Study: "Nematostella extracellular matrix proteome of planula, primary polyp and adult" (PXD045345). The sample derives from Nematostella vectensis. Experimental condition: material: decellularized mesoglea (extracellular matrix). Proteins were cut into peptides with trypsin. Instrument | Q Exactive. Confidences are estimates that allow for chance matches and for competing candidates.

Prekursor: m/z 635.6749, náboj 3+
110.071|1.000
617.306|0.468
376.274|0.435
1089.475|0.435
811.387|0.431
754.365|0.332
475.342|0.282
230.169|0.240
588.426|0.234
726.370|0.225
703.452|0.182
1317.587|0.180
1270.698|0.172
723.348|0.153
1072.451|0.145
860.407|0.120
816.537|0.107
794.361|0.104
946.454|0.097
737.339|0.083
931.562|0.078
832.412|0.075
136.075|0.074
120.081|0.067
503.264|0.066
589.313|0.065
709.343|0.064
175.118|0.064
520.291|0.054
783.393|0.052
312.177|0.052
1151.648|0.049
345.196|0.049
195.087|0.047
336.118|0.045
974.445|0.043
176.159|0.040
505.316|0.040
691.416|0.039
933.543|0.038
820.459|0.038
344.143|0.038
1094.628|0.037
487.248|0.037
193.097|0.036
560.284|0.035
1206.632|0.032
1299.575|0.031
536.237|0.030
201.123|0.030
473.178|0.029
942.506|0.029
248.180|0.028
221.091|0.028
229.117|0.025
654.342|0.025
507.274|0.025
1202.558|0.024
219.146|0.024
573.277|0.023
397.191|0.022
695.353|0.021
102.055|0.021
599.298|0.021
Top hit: [TMT6plex]-DGTNHGYDLDLVK[TMT6plex]
P(correct): 99%
PTMs: a TMT 6/10/11-plex tag on the N-terminus and a TMT 6/10/11-plex tag on K13 | Molecular formula: C78[13C]8H135N19[15N]2O27 | Share of listed intensity explained: 84% | Backbone bonds with an ion: 11 of 12 | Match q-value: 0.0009 | Protein match: Glutamine amidotransferase domain-containing protein (NEMVEDRAFT_v1g235787, A7SPR8)
What each peak is:
| m/z | ion |
|---|---|
| 376.274 | y1 |
| 475.342 | y2 |
| 588.426 | y3 |
| 703.452 | y4 |
| 816.537 | y5 |
| 931.562 | y6 |
| 1094.628 | y7 |
| 1151.648 | y8 |
| 345.196 | b1 |
| 503.264 | b3 |
| 617.306 | b4 |
| 754.365 | b5 |
| 811.387 | b6 |
| 974.445 | b7 |
| 1089.475 | b8 |
| 1202.558 | b9 |
| 1317.587 | b10 |
| 1270.698 | y9-H2O |
| 599.298 | b4-H2O |
| 737.339 | b5-NH3 |
| 794.361 | b6-NH3 |
| 397.191 | b6-H2O++ |
| 1072.451 | b8-NH3 |
| 536.237 | b8-H2O++ |
| 1299.575 | b10-H2O |
| 589.313 | a4 |
| 726.370 | a5 |
| 783.393 | a6 |
| 946.454 | a7 |
| 193.097 | int. GY-CO |
| 195.087 | int. HG |
| 201.123 | int. DL-CO |
| 221.091 | int. GY |
| 229.117 | int. DL |
| 336.118 | int. GYD |
| 344.143 | int. DLD |
| 473.178 | int. HGYD |
| 110.071 | immonium H |
| 136.075 | immonium Y |
| 230.169 | whole tag |